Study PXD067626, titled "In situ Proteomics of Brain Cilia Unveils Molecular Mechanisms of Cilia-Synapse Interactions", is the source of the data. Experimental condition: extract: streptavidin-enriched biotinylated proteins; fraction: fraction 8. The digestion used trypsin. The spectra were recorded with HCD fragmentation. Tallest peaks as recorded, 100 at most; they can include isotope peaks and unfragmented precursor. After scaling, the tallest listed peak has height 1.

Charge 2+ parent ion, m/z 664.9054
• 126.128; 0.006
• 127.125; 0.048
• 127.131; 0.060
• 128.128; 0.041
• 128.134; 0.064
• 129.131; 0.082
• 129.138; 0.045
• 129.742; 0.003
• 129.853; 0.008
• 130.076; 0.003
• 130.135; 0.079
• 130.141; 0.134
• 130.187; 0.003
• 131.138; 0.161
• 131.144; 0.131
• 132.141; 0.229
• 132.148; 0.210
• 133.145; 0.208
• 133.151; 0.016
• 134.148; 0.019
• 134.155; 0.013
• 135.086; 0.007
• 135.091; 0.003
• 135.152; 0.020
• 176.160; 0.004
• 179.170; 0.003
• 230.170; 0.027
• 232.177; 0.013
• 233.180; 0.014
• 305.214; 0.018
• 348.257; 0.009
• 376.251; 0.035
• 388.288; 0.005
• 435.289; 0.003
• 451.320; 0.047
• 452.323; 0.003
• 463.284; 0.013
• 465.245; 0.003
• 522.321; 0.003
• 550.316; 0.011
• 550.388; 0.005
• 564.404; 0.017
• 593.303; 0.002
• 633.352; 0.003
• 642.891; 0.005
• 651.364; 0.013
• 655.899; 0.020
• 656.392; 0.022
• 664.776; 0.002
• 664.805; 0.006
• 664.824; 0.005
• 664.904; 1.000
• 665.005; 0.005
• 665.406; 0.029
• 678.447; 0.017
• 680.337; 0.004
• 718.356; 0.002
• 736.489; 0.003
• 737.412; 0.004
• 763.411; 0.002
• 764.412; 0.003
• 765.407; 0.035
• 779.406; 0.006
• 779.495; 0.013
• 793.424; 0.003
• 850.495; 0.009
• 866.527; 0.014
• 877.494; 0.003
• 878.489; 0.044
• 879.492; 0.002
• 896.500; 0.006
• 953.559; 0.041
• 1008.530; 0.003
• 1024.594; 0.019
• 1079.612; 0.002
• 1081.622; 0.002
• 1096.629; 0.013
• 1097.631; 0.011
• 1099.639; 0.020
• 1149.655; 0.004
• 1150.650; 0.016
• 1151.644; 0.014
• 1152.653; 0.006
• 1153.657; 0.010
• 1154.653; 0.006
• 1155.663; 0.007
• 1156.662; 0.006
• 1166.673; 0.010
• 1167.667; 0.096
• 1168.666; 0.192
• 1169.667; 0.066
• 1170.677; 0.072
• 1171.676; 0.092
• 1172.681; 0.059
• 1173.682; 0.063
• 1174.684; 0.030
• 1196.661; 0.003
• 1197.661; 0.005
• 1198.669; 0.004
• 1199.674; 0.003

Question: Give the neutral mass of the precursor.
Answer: Subtract 1.00728 from the m/z and multiply the result by 2: 1327.796 Da.

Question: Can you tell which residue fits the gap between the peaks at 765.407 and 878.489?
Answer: They sit 113.082 apart, and that matches leucine or isoleucine (L/I) (residue mass 113.084).

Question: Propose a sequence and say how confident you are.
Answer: [TMTpro]-ASSTNLK[TMTpro]
Confidence: confident

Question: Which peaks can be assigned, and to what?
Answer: {"126.128": "reporter ion", "127.125": "reporter ion", "127.131": "reporter ion", "128.128": "reporter ion", "128.134": "reporter ion", "129.131": "reporter ion", "129.138": "reporter ion", "130.135": "reporter ion", "130.141": "reporter ion", "131.138": "reporter ion", "131.144": "reporter ion", "132.141": "reporter ion", "132.148": "reporter ion", "133.145": "reporter ion", "133.151": "reporter ion", "134.148": "reporter ion", "134.155": "reporter ion", "135.152": "reporter ion", "305.214": "whole tag", "348.257": "a(1)", "376.251": "b(1)", "435.289": "a(2)", "451.320": "y(1)", "452.323": "y(1) isotope", "463.284": "b(2)", "522.321": "a(3)", "550.316": "b(3)", "564.404": "y(2)", "633.352": "b(4)-18", "651.364": "b(4)", "655.899": "precursor-18(2+)", "656.392": "precursor-17(2+)", "664.904": "precursor(2+)", "665.406": "precursor(2+) isotope", "678.447": "y(3)", "737.412": "a(5)", "765.407": "b(5)", "779.495": "y(4)", "850.495": "a(6)", "866.527": "y(5)", "878.489": "b(6)", "879.492": "b(6) isotope", "953.559": "y(6)"}